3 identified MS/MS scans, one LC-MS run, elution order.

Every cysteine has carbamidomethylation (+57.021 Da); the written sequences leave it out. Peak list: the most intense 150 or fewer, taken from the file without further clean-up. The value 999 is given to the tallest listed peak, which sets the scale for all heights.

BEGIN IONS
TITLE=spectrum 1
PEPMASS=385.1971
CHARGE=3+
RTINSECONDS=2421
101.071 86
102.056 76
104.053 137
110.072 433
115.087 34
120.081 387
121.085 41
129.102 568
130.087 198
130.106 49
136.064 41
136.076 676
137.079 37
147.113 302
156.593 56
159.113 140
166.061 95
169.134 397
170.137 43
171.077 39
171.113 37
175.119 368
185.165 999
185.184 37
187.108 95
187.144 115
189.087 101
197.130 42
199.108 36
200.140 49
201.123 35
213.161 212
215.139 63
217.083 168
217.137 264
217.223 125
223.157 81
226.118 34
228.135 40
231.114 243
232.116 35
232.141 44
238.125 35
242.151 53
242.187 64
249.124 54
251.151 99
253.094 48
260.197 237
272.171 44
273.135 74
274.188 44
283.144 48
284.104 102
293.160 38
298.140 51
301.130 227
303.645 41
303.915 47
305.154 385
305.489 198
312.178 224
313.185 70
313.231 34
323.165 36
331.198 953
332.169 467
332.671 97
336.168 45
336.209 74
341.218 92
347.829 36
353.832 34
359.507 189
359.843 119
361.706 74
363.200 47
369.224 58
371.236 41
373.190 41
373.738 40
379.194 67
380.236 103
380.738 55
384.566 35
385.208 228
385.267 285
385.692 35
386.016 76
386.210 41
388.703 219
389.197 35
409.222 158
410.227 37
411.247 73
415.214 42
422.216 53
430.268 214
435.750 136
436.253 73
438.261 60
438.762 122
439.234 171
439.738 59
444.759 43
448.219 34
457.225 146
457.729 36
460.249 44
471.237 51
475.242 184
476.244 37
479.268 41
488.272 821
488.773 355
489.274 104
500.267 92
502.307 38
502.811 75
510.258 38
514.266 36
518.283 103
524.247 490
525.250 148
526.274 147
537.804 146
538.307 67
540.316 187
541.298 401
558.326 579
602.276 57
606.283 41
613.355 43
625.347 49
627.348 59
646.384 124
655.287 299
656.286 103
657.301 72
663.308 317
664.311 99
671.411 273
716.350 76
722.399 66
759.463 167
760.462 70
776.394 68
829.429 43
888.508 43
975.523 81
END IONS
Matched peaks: [(175.119, "y1 +R"), (274.188, "y2 +V"), (411.247, "y3 +H"), (526.274, "y4 +D"), (332.169, "y5 2+ +H"), (439.234, "y7 2+ +TL"), (293.160, "y7 3+"), (323.165, "y5-H2O 2+"), (102.056, "a1"), (249.124, "a2"), (379.194, "precursor-H2O 3+"), (110.072, "imm. H"), (120.081, "imm. F"), (121.085, "imm. F iso1"), (332.671, "y5 2+ iso1"), (439.738, "y7 2+ iso1")]
Possible sequences:
1. EFTLHDHVR - good, 90%
Another precursor seems to contribute: VIQVPSK, 2+, precursor 385.74. Ions: y1 147.113, b2 213.161, y3 331.198, b3 341.218, y4 430.268, y5 558.326, y6 671.411

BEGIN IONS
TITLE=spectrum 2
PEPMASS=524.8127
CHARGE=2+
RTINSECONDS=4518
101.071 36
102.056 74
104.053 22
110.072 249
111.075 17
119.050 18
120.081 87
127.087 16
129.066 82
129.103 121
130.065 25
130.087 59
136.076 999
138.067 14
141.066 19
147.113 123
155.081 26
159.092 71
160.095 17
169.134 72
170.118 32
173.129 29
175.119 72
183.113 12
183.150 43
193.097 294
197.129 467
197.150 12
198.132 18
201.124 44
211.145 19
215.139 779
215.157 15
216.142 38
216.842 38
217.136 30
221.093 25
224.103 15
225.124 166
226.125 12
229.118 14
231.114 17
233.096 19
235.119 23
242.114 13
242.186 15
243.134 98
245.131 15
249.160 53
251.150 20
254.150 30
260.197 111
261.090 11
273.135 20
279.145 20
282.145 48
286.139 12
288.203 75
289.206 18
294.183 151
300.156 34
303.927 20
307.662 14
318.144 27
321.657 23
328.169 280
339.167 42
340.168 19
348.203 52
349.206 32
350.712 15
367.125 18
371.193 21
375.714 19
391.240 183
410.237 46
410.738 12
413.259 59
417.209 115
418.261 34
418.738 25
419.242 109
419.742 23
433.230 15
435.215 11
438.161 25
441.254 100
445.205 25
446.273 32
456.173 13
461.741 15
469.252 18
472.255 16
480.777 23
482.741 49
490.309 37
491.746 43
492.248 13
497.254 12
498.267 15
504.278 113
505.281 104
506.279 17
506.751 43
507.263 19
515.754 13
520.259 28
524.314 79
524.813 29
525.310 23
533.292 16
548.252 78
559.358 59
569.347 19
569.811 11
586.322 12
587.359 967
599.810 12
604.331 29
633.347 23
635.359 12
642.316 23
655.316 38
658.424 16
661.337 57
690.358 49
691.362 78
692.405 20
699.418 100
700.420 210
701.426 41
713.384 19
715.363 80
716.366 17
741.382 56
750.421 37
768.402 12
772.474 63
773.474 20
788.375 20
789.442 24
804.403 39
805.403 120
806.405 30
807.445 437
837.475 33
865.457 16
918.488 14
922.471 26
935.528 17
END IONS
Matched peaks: [(175.119, "y1 +R"), (288.203, "y2 +I"), (446.273, "y4 +GT"), (559.358, "y5 +I"), (658.424, "y6 +V"), (772.474, "y7 +N"), (935.528, "y8 +Y"), (472.255, "b4-H2O"), (586.322, "b5-NH3"), (249.160, "a2"), (524.813, "precursor 2+"), (136.076, "imm. Y"), (289.206, "y2 iso1"), (525.310, "precursor 2+ iso1"), (773.474, "y7 iso1")]
Possible sequences:
1. IYNVIGTIR - good, 90%
Another precursor seems to contribute: EIGYPVMIK, 2+, precursor 525.29. Ions: y1 147.113, b2 243.134, y2 260.197, b3 300.156, y3 391.240, y4 490.309, y5 587.359, y6 750.421, y7 807.445

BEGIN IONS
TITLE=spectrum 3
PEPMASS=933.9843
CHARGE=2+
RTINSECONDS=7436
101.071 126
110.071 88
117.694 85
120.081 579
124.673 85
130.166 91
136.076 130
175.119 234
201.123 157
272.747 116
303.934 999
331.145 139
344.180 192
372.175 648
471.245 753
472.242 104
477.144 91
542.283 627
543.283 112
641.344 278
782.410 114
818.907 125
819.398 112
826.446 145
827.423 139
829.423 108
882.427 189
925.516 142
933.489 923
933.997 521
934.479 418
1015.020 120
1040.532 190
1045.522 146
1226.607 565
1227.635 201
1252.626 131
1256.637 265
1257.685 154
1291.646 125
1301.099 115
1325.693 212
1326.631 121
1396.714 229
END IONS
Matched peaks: [(826.446, "y8"), (925.516, "y9 +V"), (1040.532, "y10 +D"), (1226.607, "y11 +W"), (1325.693, "y12 +V"), (1396.714, "y13 +A"), (372.175, "b3 +(+42.01)-TDL"), (471.245, "b4 +V"), (542.283, "b5 +A"), (641.344, "b6 +V"), (827.423, "b7 +W"), (344.180, "a3"), (201.123, "internal LS"), (110.071, "imm. H"), (543.283, "b5 iso1")]
Possible sequences:
1. (+42.01)-TDLVAVWDVALSDGVHK - good, 90%

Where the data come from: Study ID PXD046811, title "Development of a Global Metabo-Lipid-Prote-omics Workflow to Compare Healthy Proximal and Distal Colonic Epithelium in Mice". In terms of species, the sample is from Mus musculus. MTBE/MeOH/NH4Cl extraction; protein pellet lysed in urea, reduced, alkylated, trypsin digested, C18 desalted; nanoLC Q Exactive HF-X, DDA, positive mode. Sample details: genotype: wild type; health: healthy. Digestion protease: trypsin. Acquisition: HCD on Q Exactive HF-X.